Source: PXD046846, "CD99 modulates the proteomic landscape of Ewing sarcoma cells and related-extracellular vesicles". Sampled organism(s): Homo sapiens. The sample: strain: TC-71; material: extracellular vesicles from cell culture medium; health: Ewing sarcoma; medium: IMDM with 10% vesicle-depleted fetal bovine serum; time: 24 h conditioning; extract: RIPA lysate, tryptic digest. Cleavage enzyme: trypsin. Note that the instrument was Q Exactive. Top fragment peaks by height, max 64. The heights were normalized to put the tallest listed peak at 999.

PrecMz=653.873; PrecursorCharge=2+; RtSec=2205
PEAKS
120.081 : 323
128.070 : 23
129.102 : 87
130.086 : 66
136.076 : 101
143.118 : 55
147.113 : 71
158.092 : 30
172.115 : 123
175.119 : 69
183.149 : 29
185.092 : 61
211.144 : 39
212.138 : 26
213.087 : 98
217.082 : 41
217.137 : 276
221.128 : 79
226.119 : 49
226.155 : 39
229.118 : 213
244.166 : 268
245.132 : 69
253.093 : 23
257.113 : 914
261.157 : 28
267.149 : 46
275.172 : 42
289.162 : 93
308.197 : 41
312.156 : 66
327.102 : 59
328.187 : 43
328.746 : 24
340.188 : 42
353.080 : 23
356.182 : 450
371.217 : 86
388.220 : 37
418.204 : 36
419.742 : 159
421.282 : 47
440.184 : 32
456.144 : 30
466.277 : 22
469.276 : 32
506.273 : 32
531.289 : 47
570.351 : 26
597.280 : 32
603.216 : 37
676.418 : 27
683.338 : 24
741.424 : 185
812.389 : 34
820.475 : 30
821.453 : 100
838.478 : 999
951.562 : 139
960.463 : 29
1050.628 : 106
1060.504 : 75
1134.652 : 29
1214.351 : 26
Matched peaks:
175.119: y1 +R
289.162: y2 +N
418.204: y3 +E
531.289: y4 +I
741.424: y6 +PL
371.217: y6²⁺
838.478: y7 +P
419.742: y7²⁺
951.562: y8 +I
1050.628: y9 +V
128.070: b1 +(+26.02)-T
257.113: b2 +E
356.182: b3 +V
158.092: y1-NH3
820.475: y7-H2O
821.453: y7-NH3
229.118: a2
328.187: a3
183.149: int. IP-CO
211.144: int. IP
308.197: int. IPP
421.282: int. IPPL
Suggested sequence: (+26.02)-TEVIPPLIENR - 0.85 / none of these - 0.15
Mods: an acetaldehyde adduct on the N-terminus
Calculated mass: 1305.7293 Da
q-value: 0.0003
Source protein: Apolipoprotein B-100 (APOB, P04114)
Location: 950-960
Organism: Homo sapiens
Stretches of unproven order: P6-L7